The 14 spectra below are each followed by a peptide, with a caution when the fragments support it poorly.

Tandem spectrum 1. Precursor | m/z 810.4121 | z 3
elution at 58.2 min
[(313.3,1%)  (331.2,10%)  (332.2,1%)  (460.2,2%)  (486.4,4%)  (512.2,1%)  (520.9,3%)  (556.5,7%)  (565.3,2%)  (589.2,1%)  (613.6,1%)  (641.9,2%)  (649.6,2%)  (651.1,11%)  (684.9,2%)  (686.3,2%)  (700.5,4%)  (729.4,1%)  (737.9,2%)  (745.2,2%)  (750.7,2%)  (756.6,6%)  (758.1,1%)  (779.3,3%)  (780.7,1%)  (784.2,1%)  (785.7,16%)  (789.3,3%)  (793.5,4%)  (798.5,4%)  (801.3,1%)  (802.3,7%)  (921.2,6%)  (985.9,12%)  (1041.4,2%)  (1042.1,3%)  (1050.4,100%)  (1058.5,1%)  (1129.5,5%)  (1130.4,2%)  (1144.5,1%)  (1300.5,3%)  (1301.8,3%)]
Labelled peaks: 331.2 -> y4 or a1; 651.1 -> y11^2; 686.3 -> y12^2; 921.2 -> b14^2; 985.9 -> b15^2; 1050.4 -> b16^2; 1129.5 -> b9; 1130.4 -> b9+i; 1300.5 -> y11
Peptide candidates:
  [+229.1629]-EELQANGSAPAADK[+229.1629]EEPASG - 0.90
Bonds covered: 5 of 19 | Species: Mus musculus | Observed mass: 2428.214 Da | Residues whose order the peaks leave open: E1-S8, P10-K14, P17-G20

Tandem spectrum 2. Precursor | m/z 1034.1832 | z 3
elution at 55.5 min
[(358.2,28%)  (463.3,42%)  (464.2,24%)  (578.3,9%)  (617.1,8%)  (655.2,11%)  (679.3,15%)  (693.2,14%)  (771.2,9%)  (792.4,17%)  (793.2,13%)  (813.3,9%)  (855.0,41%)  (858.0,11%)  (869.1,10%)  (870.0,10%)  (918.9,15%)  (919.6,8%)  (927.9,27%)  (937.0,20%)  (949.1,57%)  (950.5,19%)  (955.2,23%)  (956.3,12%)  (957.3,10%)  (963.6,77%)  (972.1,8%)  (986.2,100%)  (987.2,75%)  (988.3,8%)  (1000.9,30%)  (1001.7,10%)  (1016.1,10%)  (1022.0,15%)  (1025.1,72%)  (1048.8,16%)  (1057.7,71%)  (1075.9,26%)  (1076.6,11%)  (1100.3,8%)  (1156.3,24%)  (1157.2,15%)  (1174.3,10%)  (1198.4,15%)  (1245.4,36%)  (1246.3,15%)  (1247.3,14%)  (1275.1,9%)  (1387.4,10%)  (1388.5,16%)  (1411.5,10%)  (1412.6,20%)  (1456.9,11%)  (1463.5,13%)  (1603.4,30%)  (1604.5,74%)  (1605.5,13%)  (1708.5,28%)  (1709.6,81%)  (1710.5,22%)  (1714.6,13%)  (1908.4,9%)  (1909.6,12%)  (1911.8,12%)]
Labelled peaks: 617.1 -> y7; 693.2 -> y16^2; 858.0 -> b16^2; 918.9 -> y21-H2O^2; 927.9 -> y21^2 or b18-H2O^2; 937.0 -> b18^2; 949.1 -> b7; 963.6 -> y22^2; 972.1 -> b19^2; 986.2 -> y11; 987.2 -> y11+i; 1000.9 -> b20^2; 1057.7 -> b21^2; 1075.9 -> y25^2; 1156.3 -> y13; 1157.2 -> y13+i; 1174.3 -> b10; 1245.4 -> b11; 1246.3 -> b11+i; 1463.5 -> b31^2; 1714.6 -> b16
Peptide candidates:
  [+229.1629]-MSTQGSQPGAAPDSVAGTAGLPSGQSGGAGLR selected as M+1 - 0.90
Bonds covered: 10 of 31 | Species: Mus musculus | Observed mass: 3099.528 Da (M+1 peak) | Residues whose order the peaks leave open: M1-Q7, P8-A10, P12-A16, G17-T18, P22-Q25, S26-L31

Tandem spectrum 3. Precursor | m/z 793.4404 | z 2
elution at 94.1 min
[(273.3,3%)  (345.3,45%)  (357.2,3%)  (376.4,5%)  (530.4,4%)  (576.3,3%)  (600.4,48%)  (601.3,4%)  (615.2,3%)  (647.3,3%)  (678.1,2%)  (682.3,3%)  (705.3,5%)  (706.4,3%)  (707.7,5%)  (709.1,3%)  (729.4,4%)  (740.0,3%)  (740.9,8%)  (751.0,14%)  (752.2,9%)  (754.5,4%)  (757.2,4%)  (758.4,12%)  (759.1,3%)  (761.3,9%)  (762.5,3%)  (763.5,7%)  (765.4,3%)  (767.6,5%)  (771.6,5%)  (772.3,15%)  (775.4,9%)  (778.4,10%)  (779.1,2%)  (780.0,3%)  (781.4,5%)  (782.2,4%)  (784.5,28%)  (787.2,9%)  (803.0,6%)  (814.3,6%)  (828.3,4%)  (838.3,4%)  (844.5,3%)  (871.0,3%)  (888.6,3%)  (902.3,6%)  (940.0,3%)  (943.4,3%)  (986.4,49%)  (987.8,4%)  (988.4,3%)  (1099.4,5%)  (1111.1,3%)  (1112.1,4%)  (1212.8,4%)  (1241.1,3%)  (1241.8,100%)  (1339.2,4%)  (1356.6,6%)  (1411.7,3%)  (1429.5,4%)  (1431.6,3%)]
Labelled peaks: 345.3 -> b1; 357.2 -> y3-NH3; 530.4 -> b3; 600.4 -> y5; 601.3 -> y5+i; 615.2 -> a4; 772.3 -> b5; 784.5 -> prec-H2O^2; 814.3 -> y7; 943.4 -> y8; 986.4 -> b7; 1099.4 -> b8; 1212.8 -> b9; 1241.8 -> y11; 1411.7 -> b11
Peptide candidates:
  [+229.1629]-N[+0.9840]GQLEVDIIQAR - 0.99
Bonds covered: 8 of 11 | Species: Mus musculus | Observed mass: 1584.866 Da | Residues whose order the peaks leave open: G2-Q3, V6-D7, Q10-A11

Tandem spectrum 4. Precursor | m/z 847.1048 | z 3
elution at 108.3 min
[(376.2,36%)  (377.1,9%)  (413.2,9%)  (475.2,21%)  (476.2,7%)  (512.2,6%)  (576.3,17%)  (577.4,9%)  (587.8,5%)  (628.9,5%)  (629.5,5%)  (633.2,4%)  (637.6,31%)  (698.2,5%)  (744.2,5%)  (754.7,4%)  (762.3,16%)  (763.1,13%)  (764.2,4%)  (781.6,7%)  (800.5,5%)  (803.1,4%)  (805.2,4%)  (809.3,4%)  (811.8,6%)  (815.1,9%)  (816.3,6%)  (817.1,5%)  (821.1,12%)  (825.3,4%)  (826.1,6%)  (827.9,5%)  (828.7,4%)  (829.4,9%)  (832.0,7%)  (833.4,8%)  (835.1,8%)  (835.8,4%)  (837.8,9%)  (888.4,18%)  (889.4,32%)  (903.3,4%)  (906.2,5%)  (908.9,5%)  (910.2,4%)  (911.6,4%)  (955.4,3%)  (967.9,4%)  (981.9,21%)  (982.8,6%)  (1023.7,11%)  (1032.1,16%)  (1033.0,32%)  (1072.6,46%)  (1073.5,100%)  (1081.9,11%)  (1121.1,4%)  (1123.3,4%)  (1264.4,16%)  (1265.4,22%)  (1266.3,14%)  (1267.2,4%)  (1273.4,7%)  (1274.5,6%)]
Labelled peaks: 376.2 -> y1; 377.1 -> y1+i; 475.2 -> y2; 476.2 -> y2+i; 576.3 -> y3; 637.6 -> y8^2; 762.3 -> y4; 829.4 -> y11-H2O^2; 888.4 -> b12^2; 981.9 -> b13^2; 1032.1 -> b14^2; 1072.6 -> b15-H2O^2; 1081.9 -> b15^2; 1264.4 -> b8
Peptide candidates:
  [+229.1629]-WPFSDEC[+57.0215]IPWEVWTVK[+229.1629] selected as M+2 - 0.80
Observed mass: 2538.293 Da (M+2 peak)

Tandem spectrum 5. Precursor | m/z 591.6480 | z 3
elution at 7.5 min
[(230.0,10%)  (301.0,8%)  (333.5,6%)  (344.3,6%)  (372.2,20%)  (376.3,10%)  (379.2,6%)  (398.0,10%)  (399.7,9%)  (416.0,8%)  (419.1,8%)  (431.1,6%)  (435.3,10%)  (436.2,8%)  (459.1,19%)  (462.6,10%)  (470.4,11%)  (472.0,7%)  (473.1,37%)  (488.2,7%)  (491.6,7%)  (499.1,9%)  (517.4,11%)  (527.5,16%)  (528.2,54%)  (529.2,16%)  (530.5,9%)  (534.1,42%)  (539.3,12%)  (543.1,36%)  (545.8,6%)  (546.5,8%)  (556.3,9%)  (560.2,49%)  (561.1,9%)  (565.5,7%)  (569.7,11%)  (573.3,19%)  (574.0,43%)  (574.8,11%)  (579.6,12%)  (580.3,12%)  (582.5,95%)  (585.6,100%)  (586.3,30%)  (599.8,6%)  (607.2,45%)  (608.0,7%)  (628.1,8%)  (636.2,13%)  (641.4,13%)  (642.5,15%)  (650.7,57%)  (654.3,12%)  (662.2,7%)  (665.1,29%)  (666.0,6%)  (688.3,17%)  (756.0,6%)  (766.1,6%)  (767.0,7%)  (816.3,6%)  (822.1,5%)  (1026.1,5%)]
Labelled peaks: 376.3 -> y1; 473.1 -> y2; 534.1 -> b8-H2O^2; 543.1 -> b8^2; 560.2 -> y3; 561.1 -> y3+i; 573.3 -> y8^2; 585.6 -> prec-H2O^3; 607.2 -> b9^2; 628.1 -> b4; 650.7 -> b10^2; 688.3 -> y4; 816.3 -> y5
Peptide candidates:
  [+229.1629]-SHSSQNSQQSPK[+229.1629] - 0.99
Bonds covered: 6 of 11 | Species: Mus musculus | Observed mass: 1771.922 Da | Residues whose order the peaks leave open: S1-S4, Q5-S7

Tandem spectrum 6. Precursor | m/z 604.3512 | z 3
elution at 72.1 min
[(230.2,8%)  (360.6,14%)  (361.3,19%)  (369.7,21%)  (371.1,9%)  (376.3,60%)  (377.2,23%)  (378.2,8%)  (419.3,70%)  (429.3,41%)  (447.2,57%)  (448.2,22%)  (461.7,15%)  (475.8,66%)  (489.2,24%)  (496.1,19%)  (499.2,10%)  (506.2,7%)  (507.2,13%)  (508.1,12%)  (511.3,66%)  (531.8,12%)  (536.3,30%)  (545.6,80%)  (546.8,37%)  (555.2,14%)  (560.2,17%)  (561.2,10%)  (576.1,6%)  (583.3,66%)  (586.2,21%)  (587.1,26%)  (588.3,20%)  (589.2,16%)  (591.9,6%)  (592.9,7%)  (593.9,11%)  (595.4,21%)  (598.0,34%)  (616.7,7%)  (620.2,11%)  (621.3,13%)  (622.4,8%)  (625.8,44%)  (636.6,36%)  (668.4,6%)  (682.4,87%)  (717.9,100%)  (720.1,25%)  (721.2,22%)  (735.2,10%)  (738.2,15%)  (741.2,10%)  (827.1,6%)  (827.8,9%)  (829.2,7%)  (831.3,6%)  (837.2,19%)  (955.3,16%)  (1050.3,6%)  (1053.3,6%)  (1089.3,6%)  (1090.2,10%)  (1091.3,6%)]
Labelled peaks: 360.6 -> y4^2; 376.3 -> y1; 429.3 -> y2-H2O; 447.2 -> y2; 448.2 -> y2+i; 536.3 -> b8-H2O^2; 545.6 -> b8^2; 560.2 -> y3; 593.9 -> y9-H2O^2; 625.8 -> b9^2; 682.4 -> b10^2; 720.1 -> y4; 741.2 -> y11^2; 831.3 -> y6-NH3; 1089.3 -> b8
Peptide candidates:
  [+229.1629]-VYLLENGAC[+57.0215]IAK[+229.1629] selected as M+2 - 0.25
  [+229.1629]-AYLLEN[+0.9840]GVC[+57.0215]IAK[+229.1629] selected as M+1 - 0.20
  [+229.1629]-AYLLENGVC[+57.0215]IAK[+229.1629] selected as M+2 - 0.20
Observed mass: 1810.032 Da (M+2 peak)

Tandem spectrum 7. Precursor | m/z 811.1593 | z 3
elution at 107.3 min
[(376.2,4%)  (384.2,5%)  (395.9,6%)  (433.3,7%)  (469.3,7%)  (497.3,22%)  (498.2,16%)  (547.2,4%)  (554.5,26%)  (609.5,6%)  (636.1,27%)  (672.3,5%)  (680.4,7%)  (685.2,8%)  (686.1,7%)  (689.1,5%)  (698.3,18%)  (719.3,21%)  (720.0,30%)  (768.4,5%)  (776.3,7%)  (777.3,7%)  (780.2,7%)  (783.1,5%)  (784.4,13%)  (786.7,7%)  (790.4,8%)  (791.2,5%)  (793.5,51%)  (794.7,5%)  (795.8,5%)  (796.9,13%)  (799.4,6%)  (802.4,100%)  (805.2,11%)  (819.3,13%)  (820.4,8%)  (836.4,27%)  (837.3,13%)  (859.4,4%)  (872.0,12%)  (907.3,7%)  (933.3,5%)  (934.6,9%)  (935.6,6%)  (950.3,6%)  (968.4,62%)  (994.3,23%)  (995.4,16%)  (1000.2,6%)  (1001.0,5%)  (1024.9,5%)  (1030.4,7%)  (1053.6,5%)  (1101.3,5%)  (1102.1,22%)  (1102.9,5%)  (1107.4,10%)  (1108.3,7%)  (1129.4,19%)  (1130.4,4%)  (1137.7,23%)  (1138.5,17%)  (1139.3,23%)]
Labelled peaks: 384.2 -> b2; 497.3 -> b3; 636.1 -> b10^2; 685.2 -> b11^2; 719.3 -> y12^2; 790.4 -> b6-H2O; 791.2 -> b6-H2O+i; 805.2 -> prec-H2O^3; 819.3 -> y7-NH3; 820.4 -> y7-NH3+i; 836.4 -> y7; 837.3 -> y7+i; 968.4 -> y17^2; 994.3 -> b8; 995.4 -> b8+i; 1107.4 -> b9; 1108.3 -> b9+i; 1129.4 -> b19^2
Peptide candidates:
  [+229.1629]-PGLPTIADLYVLLPLPRPTR - 0.90
Bonds covered: 8 of 19 | Species: Mus musculus | Observed mass: 2430.456 Da | Residues whose order the peaks leave open: P1-G2, P4-D8, P14-T19

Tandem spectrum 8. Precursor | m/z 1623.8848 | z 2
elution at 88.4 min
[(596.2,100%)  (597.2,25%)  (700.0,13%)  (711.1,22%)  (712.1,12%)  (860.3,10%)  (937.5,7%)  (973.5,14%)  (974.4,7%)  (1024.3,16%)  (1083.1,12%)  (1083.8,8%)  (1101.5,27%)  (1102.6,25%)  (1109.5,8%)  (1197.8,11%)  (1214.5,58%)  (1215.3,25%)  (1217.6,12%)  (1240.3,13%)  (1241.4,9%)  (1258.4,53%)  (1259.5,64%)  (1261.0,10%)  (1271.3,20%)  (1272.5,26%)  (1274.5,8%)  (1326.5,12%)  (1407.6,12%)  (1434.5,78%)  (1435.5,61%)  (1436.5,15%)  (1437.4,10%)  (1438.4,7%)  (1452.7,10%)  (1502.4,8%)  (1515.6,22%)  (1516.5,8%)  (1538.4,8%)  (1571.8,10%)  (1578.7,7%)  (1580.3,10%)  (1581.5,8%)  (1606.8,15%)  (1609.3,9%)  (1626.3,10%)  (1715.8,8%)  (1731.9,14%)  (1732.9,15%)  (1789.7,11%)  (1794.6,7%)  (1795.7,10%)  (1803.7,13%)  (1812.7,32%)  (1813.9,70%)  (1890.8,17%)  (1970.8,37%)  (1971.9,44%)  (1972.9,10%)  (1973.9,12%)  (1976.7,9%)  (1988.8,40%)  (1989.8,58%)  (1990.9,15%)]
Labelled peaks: 596.2 -> y3; 597.2 -> y3+i; 711.1 -> y4; 712.1 -> y4+i; 860.3 -> b6; 937.5 -> y6; 1024.3 -> y7; 1101.5 -> b8; 1214.5 -> b9; 1215.3 -> b9+i; 1258.4 -> y9; 1271.3 -> b10; 1274.5 -> y21^2; 1434.5 -> b11; 1435.5 -> b11+i; 1515.6 -> y12; 1516.5 -> y12+i; 1715.8 -> y14; 1795.7 -> y15-NH3; 1812.7 -> y15; 1970.8 -> b17-H2O; 1971.9 -> b17-H2O+i; 1988.8 -> b17; 1989.8 -> b17+i
Peptide candidates:
  [+229.1629]-NVASVC[+57.0215]LQIGYPTVASVPHSIIN[+0.9840]GYK[+229.1629] - 0.98
Bonds covered: 13 of 25 | Species: Mus musculus | Observed mass: 3245.755 Da | Residues whose order the peaks leave open: N1-V5, L7-Q8, T13-V14, A15-V17, P18-H19, G24-K26

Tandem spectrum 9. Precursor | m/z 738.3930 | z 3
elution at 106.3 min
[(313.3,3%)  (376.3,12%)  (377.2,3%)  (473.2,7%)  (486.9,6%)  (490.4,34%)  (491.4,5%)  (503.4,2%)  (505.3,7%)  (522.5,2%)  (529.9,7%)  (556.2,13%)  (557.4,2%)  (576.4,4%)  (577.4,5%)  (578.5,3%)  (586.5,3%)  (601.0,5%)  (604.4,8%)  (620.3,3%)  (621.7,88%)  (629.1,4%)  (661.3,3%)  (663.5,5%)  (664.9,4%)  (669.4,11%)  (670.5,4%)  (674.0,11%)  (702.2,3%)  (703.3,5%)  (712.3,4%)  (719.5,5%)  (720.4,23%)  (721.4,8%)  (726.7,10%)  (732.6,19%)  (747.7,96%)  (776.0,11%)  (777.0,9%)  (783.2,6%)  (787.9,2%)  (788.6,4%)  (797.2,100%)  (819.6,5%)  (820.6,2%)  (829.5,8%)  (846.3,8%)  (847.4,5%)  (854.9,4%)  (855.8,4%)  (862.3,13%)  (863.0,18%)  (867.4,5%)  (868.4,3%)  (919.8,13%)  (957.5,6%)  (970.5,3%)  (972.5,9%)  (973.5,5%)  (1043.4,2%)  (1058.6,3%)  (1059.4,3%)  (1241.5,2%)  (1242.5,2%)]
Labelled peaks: 376.3 -> y1; 377.2 -> y1+i; 490.4 -> y2; 491.4 -> y2+i; 529.9 -> b7^2; 604.4 -> y3-NH3; 669.4 -> b4; 670.5 -> b4+i; 674.0 -> b9^2; 720.4 -> y4; 721.4 -> y4+i; 732.6 -> prec-H2O^3; 747.7 -> b10^2; 797.2 -> b11^2; 862.3 -> b12^2; 867.4 -> y5; 868.4 -> y5+i; 919.8 -> b13^2; 957.5 -> b6; 1058.6 -> b7; 1059.4 -> b7+i
Peptide candidates:
  [+229.1629]-NVILC[+57.0215]QTC[+57.0215]QFVMNK[+229.1629] - 0.99
Bonds covered: 8 of 13 | Species: Mus musculus | Observed mass: 2212.157 Da | Residues whose order the peaks leave open: N1-L4, C5-Q6, C8-Q9

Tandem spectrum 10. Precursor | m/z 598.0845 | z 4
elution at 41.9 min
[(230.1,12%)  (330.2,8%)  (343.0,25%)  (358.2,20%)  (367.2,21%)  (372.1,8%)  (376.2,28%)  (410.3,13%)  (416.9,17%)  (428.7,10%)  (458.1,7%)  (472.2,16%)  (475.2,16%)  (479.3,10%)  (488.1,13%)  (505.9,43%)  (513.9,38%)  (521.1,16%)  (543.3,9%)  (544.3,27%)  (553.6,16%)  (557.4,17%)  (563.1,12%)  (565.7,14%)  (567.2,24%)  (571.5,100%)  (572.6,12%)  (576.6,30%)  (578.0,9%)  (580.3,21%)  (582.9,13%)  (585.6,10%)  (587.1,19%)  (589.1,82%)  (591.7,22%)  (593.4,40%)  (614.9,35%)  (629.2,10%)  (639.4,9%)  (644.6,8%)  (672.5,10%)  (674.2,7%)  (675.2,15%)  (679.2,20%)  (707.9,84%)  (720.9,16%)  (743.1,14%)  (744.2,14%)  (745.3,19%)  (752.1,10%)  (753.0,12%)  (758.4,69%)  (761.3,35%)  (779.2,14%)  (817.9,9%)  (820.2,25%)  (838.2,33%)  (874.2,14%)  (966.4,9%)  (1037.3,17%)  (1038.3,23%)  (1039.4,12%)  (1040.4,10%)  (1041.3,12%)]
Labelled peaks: 343.0 -> b1; 367.2 -> y2^2; 376.2 -> y1; 416.9 -> y3^2; 458.1 -> b2; 479.3 -> b7-H2O^2; 488.1 -> b7^2; 505.9 -> y9^3; 513.9 -> y4^2; 571.5 -> y5^2; 587.1 -> b3; 593.4 -> prec-H2O^4; 614.9 -> y6^2; 644.6 -> y13^3; 674.2 -> b4; 679.2 -> y7^2; 707.9 -> y8^2; 758.4 -> y9^2; 761.3 -> b5; 779.2 -> b12^2; 874.2 -> b6; 966.4 -> y13^2
Peptide candidates:
  [+229.1629]-IDESSLTGESDH[+57.0215]VK[+229.1629]K[+229.1629] - 0.90
Bonds covered: 14 of 14 | Observed mass: 2388.309 Da | Residues whose order the peaks leave open: none

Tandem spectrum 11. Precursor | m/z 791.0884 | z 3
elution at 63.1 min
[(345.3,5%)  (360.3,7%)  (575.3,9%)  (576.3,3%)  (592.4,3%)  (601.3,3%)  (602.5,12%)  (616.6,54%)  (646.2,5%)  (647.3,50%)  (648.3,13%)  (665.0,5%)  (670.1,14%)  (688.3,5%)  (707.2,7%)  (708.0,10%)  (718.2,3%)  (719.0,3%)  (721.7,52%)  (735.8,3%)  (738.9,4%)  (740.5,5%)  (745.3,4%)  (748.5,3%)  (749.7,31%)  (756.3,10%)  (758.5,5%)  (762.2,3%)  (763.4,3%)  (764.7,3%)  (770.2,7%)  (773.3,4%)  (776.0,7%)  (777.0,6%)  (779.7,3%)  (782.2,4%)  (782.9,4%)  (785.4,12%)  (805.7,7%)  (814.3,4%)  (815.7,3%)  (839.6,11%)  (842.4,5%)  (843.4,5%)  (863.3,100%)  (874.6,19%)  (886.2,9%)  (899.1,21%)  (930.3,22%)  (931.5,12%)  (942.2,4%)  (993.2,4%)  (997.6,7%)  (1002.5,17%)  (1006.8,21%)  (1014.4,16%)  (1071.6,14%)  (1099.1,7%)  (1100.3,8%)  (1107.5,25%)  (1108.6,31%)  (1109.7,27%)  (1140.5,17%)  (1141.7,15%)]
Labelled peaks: 360.3 -> y3; 575.3 -> b3; 616.6 -> b7^2; 647.3 -> y6; 648.3 -> y6+i; 688.3 -> b4; 721.7 -> b9^2; 749.7 -> y12^2; 762.2 -> y7; 785.4 -> prec-H2O^3; 842.4 -> y14^2; 863.3 -> b12^2; 874.6 -> b6; 899.1 -> y15^2; 930.3 -> y9; 931.5 -> y9+i; 1006.8 -> b15^2; 1014.4 -> y17^2; 1099.1 -> b17^2; 1140.5 -> y11; 1141.7 -> y11+i
Peptide candidates:
  [+229.1629]-DTELGEK[+229.1629]PLPADASEQGR - 0.99
Bonds covered: 10 of 17 | Species: Mus musculus | Observed mass: 2370.243 Da | Residues whose order the peaks leave open: T2-E3, G5-E6, P8-L9, P10-A11, A13-E15, Q16-G17

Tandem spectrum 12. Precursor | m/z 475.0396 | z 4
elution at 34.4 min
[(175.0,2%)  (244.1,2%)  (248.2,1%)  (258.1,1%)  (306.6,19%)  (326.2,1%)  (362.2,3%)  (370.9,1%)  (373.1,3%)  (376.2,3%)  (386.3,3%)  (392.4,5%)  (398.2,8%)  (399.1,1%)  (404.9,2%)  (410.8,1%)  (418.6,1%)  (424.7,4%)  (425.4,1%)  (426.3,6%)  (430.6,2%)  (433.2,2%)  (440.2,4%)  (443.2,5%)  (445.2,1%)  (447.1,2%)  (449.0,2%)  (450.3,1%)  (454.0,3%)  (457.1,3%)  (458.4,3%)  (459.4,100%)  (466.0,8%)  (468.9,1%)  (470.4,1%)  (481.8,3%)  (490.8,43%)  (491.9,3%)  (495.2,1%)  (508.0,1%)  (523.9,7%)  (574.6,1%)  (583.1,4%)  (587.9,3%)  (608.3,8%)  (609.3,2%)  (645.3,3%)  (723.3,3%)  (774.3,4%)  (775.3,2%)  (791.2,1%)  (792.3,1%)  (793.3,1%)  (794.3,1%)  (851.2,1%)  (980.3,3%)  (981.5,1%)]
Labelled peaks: 306.6 -> y4^3; 362.2 -> b5^2; 376.2 -> y1; 398.2 -> b2; 399.1 -> b2+i; 426.3 -> b6^2; 459.4 -> y4^2; 481.8 -> b7-H2O^2; 490.8 -> b7^2; 523.9 -> y5^2; 587.9 -> y6^2; 608.3 -> b4; 609.3 -> b4+i; 645.3 -> y7^2; 723.3 -> b5; 980.3 -> b7
Peptide candidates:
  [+229.1629]-PAPIDQEPSK[+229.1629]K[+229.1629] - 0.99
Bonds covered: 6 of 10 | Species: Mus musculus | Observed mass: 1896.129 Da | Residues whose order the peaks leave open: P1-A2, P3-I4, P8-K10

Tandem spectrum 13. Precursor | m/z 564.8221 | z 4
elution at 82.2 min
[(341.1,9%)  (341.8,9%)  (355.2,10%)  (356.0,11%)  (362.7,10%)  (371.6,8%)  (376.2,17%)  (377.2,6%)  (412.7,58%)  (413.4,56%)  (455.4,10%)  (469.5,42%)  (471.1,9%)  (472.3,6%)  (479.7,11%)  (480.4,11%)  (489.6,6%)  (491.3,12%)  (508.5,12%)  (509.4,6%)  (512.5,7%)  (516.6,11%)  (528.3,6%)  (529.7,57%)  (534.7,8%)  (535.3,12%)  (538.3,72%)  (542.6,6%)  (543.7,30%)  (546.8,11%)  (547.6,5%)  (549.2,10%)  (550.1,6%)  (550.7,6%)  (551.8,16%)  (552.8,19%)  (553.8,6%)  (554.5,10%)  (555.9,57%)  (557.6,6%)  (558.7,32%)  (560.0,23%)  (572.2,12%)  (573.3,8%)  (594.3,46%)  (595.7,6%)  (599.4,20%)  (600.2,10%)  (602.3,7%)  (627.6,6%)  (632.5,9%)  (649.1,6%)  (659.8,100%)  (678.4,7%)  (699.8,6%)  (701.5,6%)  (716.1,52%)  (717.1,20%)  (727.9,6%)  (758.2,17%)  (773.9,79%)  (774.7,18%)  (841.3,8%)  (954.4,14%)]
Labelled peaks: 355.2 -> b4^2; 376.2 -> y1; 377.2 -> y1+i; 412.7 -> b5^2; 469.5 -> b6^2; 479.7 -> y6^2; 491.3 -> y2; 529.7 -> y7^2; 534.7 -> b7^2; 560.0 -> prec-H2O^4; 572.2 -> b3; 594.3 -> y8^2; 599.4 -> b8^2; 649.1 -> b9^2; 659.8 -> y9^2; 716.1 -> y10^2; 773.9 -> y11^2
Peptide candidates:
  [+229.1629]-LQTHDIMEVPTRLDK[+229.1629] selected as M+2 - 0.99
Bonds covered: 9 of 14 | Species: Mus musculus | Observed mass: 2255.259 Da (M+2 peak) | Residues whose order the peaks leave open: L1-T3, P10-L13

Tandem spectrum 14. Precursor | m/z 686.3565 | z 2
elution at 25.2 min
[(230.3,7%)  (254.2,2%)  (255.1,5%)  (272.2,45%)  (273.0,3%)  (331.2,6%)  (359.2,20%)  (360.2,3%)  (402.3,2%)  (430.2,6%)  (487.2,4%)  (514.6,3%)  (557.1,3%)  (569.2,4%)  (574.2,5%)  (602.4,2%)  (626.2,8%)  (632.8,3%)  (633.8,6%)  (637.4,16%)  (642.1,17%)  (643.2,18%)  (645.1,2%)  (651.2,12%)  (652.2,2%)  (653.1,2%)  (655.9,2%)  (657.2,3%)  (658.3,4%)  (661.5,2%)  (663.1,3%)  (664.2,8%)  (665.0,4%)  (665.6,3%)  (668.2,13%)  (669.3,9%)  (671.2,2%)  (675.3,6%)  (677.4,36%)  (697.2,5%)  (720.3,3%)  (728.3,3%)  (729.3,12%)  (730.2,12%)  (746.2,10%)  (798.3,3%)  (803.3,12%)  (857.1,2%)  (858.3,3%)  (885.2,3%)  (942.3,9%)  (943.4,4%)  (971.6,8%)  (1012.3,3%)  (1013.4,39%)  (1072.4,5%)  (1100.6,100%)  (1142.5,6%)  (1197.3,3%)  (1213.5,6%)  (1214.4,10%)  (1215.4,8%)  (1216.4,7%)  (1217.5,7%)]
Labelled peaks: 254.2 -> y2-H2O; 255.1 -> y2-NH3; 272.2 -> y2; 331.2 -> a1; 359.2 -> b1; 360.2 -> b1+i; 402.3 -> a2; 430.2 -> b2; 487.2 -> b3; 569.2 -> y5; 574.2 -> b4; 626.2 -> y6; 657.2 -> b5-H2O; 675.3 -> b5; 677.4 -> prec-H2O^2; 697.2 -> y7; 728.3 -> b6-H2O; 746.2 -> b6; 798.3 -> y8; 803.3 -> b7; 942.3 -> y10; 943.4 -> y10+i; 971.6 -> b9; 1013.4 -> y11; 1100.6 -> b10
Peptide candidates:
  [+229.1629]-EAGSTAGPAEPR - 0.99
Bonds covered: 9 of 11 | Species: Mus musculus | Observed mass: 1370.698 Da | Residues whose order the peaks leave open: P8-A9, P11-R12

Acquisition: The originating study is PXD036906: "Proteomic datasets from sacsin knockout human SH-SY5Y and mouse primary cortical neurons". The sample was obtained from Mus musculus. Protease for the digest: trypsin. Method used for fragmentation: CID. Low-resolution MS/MS; allow 0.5 m/z on fragment masses.